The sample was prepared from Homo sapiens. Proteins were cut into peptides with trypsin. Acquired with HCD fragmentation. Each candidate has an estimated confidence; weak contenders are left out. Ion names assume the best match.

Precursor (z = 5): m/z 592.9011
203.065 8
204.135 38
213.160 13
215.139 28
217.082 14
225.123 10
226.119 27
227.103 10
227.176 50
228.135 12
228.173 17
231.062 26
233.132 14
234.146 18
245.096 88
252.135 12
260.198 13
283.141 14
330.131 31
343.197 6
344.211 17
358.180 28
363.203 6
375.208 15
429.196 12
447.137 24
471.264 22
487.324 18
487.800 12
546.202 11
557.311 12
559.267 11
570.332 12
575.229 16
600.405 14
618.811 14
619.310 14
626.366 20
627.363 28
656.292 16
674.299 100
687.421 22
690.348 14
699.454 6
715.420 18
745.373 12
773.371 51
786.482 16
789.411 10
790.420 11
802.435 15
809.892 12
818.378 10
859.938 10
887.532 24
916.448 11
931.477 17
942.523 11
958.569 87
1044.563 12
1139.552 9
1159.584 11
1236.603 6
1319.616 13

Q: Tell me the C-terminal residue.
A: K, that is, lysine.

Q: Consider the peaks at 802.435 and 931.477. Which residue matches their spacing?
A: Taking the difference yields 129.042, in agreement with glutamate (E), residue mass 129.043.

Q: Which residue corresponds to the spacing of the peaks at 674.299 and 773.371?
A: The residue mass of valine (V) is 99.068, which matches the gap of 99.072.

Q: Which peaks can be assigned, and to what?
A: y2 = 204.135, y6 = 687.421, y6 2+ = 344.211, y7 = 802.435, y8 = 931.477, y9 = 1044.563, y10 = 1159.584, y11 = 1319.616, y14 2+ = 809.892, b2 = 228.173, b3 = 343.197, b5 = 559.267, b6 = 674.299, b7 = 773.371, b6-H2O = 656.292, a7 = 745.373, DDV internal = 330.131, PM[+15.9949]I internal = 358.180, DTDD internal = 447.137, PM[+15.9949]IL internal = 471.264, PM[+15.9949]ILV internal = 570.332

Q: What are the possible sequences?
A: VKDTDDVPM[+15.9949]ILVGNKC[+57.0215]DLEDERVVGK, confident, 99%

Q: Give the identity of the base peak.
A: At m/z 674.299 the ion is b6, which denotes the first 6 residues (VKDTDD), charge 1+.